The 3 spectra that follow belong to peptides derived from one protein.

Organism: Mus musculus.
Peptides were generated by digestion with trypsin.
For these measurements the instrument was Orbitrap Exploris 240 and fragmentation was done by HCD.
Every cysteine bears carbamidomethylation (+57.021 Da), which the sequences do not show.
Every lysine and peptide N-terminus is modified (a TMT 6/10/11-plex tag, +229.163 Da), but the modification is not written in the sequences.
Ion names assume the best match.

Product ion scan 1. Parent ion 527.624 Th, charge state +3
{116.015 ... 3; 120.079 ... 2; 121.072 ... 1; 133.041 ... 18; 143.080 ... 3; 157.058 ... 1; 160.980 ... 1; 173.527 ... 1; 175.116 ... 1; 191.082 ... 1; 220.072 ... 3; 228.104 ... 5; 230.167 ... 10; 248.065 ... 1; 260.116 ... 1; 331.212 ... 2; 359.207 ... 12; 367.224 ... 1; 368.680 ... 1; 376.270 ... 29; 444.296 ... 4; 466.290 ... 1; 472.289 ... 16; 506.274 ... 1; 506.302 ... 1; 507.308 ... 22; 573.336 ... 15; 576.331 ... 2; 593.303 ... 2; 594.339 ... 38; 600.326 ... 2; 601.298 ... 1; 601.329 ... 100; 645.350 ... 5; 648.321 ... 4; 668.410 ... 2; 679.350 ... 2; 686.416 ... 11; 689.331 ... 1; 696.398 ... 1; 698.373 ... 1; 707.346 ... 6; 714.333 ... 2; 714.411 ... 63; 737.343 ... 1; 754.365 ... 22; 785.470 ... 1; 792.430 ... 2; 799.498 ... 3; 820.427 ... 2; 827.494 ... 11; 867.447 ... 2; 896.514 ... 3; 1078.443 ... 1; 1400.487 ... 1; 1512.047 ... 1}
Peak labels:
601.33 b3
714.41 b4
594.34 y3
376.27 y1
754.37 y4
507.31 y2
133.04 imm C(cam)
472.29 b2
573.34 a3
359.21 b1
686.42 a4
827.49 b5
230.17 intact tag
444.30 a2
799.50 a5
220.07 int CS-CO
331.21 a1
867.45 y5
576.33 y3-H2O
737.34 y4-NH3
248.07 int CS
696.40 b4-H2O
368.68 y4-H2O 2+
Peptide candidates:
1. ELELLCSMK, 0.99

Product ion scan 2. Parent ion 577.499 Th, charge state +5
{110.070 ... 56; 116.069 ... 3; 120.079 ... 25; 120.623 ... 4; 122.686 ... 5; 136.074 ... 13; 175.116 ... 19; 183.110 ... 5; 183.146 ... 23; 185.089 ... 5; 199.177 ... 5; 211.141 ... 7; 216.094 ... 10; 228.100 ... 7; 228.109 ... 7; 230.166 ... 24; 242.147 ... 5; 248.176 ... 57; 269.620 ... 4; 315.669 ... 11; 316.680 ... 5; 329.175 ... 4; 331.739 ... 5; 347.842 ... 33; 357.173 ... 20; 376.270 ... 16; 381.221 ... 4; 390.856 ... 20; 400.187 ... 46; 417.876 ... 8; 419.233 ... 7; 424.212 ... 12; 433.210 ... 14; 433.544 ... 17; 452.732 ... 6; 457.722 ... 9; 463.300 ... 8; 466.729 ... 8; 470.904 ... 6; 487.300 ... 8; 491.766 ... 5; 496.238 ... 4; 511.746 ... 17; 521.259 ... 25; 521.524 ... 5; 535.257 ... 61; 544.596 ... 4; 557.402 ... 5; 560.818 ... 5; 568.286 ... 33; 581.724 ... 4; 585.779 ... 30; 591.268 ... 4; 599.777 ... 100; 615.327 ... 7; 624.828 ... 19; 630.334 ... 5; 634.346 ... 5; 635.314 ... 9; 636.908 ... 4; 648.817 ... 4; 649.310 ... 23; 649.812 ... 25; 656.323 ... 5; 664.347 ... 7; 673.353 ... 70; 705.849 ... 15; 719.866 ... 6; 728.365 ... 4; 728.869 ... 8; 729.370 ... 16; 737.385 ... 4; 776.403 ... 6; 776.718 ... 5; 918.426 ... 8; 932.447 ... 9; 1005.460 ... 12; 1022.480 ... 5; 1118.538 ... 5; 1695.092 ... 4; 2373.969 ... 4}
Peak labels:
599.78 b8 2+
673.35 y12 2+
535.26 b7 2+
110.07 imm H
400.19 b8 3+
568.29 y10 2+
120.08 imm F
649.81 b9 2+ isotope
230.17 intact tag
183.15 int PL-CO
649.31 b9 2+
357.17 b7 3+
175.12 y1
624.83 y11 2+
433.54 b9 3+ isotope
511.75 y9 2+
705.85 b10 2+
433.21 b9 3+
1005.46 y9-NH3
315.67 b3 2+
216.09 int QS
457.72 b6-H2O 2+
932.45 b6
728.87 y13-NH3 2+
918.43 y8-NH3
466.73 b6 2+
419.23 y3
211.14 int PL
664.35 y12-H2O 2+
615.33 y5-NH3
470.90 b10 3+
316.68 y5 2+
630.33 b3
1022.48 y9
1118.54 y10-NH3
242.15 int LQ
737.39 y13 2+
591.27 b8-NH3 2+
Peptide candidates:
1. REDQSSHEVLQPLLSSSEGRPFR, 0.99

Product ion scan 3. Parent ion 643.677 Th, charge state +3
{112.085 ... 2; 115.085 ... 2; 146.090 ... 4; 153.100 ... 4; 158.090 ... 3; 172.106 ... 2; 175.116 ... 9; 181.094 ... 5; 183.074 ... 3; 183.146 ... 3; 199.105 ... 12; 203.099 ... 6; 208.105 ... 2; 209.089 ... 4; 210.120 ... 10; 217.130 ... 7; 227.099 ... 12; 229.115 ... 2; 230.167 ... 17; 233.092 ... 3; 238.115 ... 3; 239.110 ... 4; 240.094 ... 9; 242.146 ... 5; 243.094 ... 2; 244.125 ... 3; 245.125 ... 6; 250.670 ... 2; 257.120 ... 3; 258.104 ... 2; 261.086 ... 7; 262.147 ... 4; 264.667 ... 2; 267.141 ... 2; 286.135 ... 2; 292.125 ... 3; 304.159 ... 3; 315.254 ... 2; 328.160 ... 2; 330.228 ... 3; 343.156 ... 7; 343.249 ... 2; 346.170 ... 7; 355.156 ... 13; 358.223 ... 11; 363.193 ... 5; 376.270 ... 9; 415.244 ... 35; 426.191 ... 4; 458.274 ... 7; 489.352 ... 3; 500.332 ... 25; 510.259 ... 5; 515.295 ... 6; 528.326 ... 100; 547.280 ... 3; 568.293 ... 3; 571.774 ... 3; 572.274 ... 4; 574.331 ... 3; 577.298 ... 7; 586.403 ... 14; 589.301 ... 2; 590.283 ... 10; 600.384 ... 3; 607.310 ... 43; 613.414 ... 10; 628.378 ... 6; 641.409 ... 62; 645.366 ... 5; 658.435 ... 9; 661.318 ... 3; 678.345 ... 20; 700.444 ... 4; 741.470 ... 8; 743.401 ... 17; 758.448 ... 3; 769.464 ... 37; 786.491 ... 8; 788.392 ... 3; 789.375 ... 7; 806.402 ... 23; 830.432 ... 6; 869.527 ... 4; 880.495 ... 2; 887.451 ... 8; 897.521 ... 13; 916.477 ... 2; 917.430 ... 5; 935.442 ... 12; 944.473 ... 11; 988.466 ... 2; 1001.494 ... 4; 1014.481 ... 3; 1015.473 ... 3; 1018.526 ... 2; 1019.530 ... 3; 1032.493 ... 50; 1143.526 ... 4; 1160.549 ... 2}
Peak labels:
528.33 b3
641.41 b4
1032.49 y9
607.31 y5
769.46 b5
415.24 b2
500.33 a3
806.40 y7
678.35 y6
230.17 intact tag
355.16 int QPE
897.52 b6
227.10 int PE
935.44 y8
199.11 int PE-CO
358.22 b1
590.28 y5-NH3
613.41 a4
175.12 y1
240.09 int EQ-H2O
741.47 a5
789.38 y7-NH3
346.17 y3-NH3
217.13 int PF-CO
245.13 int PF
510.26 y4
242.15 int LQ
917.43 y8-H2O
363.19 y3
869.53 a6
426.19 int PEQA
572.27 y10-H2O 2+ isotope
262.15 y2
1143.53 y10-NH3
209.09 int PE-H2O
1015.47 y9-NH3
304.16 y5 2+
257.12 int QQ
788.39 y7-H2O
158.09 y1-NH3
330.23 a1
571.77 y10-H2O 2+
1014.48 y9-H2O
661.32 y6-NH3
1160.55 y10
112.09 imm R-NH3
258.10 int EQ
880.50 b6-NH3
589.30 y5-H2O
Peptide candidates:
1. QGLLQQPEQAPFTSR, 0.99

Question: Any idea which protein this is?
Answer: HECT domain E3 ubiquitin protein ligase 4 (Hectd4, E9Q2E4).